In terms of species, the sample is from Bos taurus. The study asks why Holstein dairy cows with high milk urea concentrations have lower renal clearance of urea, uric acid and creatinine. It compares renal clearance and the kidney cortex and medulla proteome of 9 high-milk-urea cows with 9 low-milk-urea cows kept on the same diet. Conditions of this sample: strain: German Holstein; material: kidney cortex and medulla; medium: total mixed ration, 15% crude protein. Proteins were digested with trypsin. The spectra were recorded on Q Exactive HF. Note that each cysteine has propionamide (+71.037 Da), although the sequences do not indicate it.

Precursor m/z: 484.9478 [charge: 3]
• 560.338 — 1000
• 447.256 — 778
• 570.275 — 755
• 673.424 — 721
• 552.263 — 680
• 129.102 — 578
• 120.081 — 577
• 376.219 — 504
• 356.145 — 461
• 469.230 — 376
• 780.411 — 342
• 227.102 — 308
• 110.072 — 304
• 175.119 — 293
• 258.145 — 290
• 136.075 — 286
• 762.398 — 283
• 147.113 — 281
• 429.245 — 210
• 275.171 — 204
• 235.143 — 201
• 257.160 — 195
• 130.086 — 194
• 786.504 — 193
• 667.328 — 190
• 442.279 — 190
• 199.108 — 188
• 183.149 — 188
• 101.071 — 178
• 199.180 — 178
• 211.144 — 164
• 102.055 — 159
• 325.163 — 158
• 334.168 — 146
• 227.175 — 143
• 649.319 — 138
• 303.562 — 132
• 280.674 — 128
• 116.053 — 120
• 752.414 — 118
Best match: PEELTPLILATQK [99%]
Modified residues: none
Molecular formula: C66H113N15O21
Theoretical neutral mass: 1451.8235 Da
Mass error: -1.4 ppm
Explained intensity: 82%
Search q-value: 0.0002
Measured neutral mass: 1451.822 Da
Peptide ends: one end was not made by the enzyme
Stretches of unproven order: P1-E2
Fragment assignments: {"101.071": "immonium Q", "102.055": "immonium E", "129.102": "y1-H2O", "130.086": "y1-NH3", "147.113": "y1", "183.149": "internal PL-CO", "199.108": "a2", "199.180": "internal LI-CO", "211.144": "internal PL", "227.102": "b2", "227.175": "internal LI", "257.160": "y2-H2O", "258.145": "y2-NH3", "275.171": "y2", "280.674": "y5^2+", "356.145": "b3", "376.219": "y3", "429.245": "y4-H2O", "442.279": "y8^2+", "447.256": "y4", "469.230": "b4", "552.263": "b5-H2O", "560.338": "y5", "570.275": "b5", "649.319": "b6-H2O", "667.328": "b6", "673.424": "y6", "752.414": "a7", "762.398": "b7-H2O", "780.411": "b7", "786.504": "y7"}